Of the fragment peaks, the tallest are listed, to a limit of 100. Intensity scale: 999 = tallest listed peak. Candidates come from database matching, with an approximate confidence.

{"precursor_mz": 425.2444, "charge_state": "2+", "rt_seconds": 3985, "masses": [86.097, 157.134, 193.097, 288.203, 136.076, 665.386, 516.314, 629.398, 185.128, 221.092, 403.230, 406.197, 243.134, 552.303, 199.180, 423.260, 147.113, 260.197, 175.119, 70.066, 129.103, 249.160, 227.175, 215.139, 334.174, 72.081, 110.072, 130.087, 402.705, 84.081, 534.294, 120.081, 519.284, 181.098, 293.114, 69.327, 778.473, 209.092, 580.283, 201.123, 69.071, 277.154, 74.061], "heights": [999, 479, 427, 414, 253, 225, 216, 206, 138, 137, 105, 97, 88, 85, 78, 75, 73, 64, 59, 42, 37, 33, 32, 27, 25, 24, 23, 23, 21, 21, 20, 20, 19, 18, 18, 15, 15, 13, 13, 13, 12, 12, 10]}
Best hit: GYIIDLR
Probability correct: 50%
Lower-ranked matches: GYILDLR (50%)
The sequence fits with Ile and with Leu.
Precursor neutral mass: 848.474 Da
Interpreted peaks (best match):
86.097 Imm-L/I
136.076 Imm-Y
175.119 y1
193.097 a2
199.180 internal-II-CO
221.092 b2
227.175 internal-II
249.160 internal-YI-CO
277.154 internal-YI
288.203 y2
334.174 b3
403.230 y3
516.314 y4
629.398 y5
Apparently also in the isolation window: ALLEYLK, charge 2, m/z 425.26; its peaks: y1 147.113, b2 185.128, y2 260.197, y3 423.260, y4 552.303, y5 665.386, y6 778.473

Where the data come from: The origin of the sample is Methylocystis hydrogenophila. Sample details: strain: SC2; material: cells. Digestion enzyme: trypsin. Data acquired on Q Exactive.